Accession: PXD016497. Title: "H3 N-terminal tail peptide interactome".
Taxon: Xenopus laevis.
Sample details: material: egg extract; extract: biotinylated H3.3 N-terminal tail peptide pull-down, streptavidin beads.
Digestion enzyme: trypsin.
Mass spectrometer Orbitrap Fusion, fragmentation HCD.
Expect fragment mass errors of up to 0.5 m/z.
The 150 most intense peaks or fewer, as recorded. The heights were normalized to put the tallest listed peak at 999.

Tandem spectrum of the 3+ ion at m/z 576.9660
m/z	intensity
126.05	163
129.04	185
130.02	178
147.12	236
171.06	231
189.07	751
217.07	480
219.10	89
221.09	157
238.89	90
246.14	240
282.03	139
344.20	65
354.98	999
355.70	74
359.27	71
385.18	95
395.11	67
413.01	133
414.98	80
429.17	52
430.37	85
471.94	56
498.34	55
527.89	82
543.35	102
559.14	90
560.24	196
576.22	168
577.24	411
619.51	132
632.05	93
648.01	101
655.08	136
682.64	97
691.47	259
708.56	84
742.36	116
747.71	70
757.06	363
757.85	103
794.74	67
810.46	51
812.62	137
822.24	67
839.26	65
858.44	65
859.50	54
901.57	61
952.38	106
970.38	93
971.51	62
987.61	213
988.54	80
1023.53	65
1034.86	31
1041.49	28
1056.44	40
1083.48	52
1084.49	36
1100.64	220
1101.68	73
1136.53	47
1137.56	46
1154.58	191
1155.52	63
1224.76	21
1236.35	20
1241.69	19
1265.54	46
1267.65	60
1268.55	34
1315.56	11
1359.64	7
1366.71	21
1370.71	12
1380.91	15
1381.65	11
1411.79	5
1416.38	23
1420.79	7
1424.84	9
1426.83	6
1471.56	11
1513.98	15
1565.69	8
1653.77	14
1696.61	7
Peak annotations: 147.12 y1 | 246.14 y2 | 359.27 y3 | 430.37 y4 | 543.35 y5 | 858.44 y8 | 987.61 y9 | 1100.64 y10 | 619.51 y11^2+ | 648.01 y12^2+ | 691.47 y13^2+ | 757.06 y14^2+ | 217.07 b2 | 1370.71 b13 | 129.04 y1-H2O | 812.62 y15-H2O^2+ | 189.07 a2 | 742.36 b7 or b14^2+ | 988.54 y9 iso1 | 1101.68 y10 iso1
Proposed peptide: SEMSGHLEDSLLAIVK
Match confidence: 99%
Modifications: none
Molecular formula: C74H125N19O26S
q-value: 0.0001
Neutral mass: 1727.876 Da